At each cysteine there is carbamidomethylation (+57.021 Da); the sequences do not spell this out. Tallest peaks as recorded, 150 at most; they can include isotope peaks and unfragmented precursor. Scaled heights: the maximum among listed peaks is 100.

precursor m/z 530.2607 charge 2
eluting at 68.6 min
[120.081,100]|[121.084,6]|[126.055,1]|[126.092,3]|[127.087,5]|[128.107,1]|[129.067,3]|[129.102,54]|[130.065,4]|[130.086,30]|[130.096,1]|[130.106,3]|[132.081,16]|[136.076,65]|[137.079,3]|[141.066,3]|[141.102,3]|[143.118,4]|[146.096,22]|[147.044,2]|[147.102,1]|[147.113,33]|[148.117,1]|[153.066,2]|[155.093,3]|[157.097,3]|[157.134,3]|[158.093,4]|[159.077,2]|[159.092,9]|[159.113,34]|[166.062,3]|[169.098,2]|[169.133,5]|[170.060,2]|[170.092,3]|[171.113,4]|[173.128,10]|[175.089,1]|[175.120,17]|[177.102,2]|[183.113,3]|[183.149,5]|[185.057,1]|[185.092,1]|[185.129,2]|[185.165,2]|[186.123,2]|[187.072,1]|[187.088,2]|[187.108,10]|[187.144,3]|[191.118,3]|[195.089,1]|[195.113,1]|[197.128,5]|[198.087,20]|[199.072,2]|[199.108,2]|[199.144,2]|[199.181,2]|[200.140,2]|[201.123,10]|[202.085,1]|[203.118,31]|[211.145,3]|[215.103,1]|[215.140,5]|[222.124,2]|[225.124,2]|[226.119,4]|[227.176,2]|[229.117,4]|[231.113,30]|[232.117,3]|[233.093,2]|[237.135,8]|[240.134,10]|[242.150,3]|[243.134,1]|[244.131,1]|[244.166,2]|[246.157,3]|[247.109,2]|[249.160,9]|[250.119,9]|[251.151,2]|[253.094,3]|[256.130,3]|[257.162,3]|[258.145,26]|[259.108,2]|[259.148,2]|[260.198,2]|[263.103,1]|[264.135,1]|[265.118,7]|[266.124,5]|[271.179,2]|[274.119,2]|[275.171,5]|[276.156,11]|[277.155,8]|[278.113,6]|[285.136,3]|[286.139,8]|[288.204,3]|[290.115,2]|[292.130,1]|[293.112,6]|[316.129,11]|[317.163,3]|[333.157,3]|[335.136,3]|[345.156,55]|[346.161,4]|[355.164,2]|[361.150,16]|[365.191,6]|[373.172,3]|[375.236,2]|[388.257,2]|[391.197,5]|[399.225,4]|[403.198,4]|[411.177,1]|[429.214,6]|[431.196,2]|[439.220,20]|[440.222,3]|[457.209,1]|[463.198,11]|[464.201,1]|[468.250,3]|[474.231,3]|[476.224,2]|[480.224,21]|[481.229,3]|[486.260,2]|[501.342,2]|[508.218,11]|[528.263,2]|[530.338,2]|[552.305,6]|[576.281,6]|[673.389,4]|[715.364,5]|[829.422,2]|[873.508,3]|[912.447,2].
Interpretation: [Delta:H(2)C(2)]-FGNYLYEK [0.85]
Theoretical neutral mass: 1058.5073 Da | Precursor mass error: -0.4 ppm | Bonds covered: 6 of 7 | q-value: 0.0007 | Protein match: Haem-binding uptake Tiki superfamily ChaN domain-containing protein (TDE_1290, Q73N65) | Protein positions: 231-238 | Protein's organism: Treponema denticola | Order taken from the database: F1-G2
Peak annotations: imm. F = 120.081 | imm. Y = 136.076 | b(3)+ = 345.156 | y(1)-H2O+ = 129.102 | y(1)+ = 147.113 | a(2)+ = 203.118 | y(1)-NH3+ = 130.086 | b(2)+ = 231.113 | y(2)-H2O+ = 258.145 | a(1)+ = 146.096 | a(4)+ = 480.224 | y(3)+ = 439.220 | b(4)+ = 508.218 | y(2)+ = 276.156 | int. NY-CO = 250.119 | int. YL-CO = 249.160 | int. YL = 277.155 | int. YE-CO = 265.118 | imm. F M+1 = 121.084 | y(4)+ = 552.305 | int. YE = 293.112 | int. NY = 278.113 | int. NYL = 391.197 | y(5)+ = 715.364 | b(3)+ M+1 = 346.161 | imm. Y M+1 = 137.079 | int. GNY = 335.136 | b(2)+ M+1 = 232.117 | a(3)+ = 317.163 | y(3)+ M+1 = 440.222 | a(4)+ M+1 = 481.229 | y(2)-H2O+ M+1 = 259.148 | a(1)+ M+1 = 147.102 | y(1)+ M+1 = 148.117

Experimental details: Organism(s): Treponema denticola ATCC 35405. Digest: trypsin. For these measurements the instrument was Q Exactive.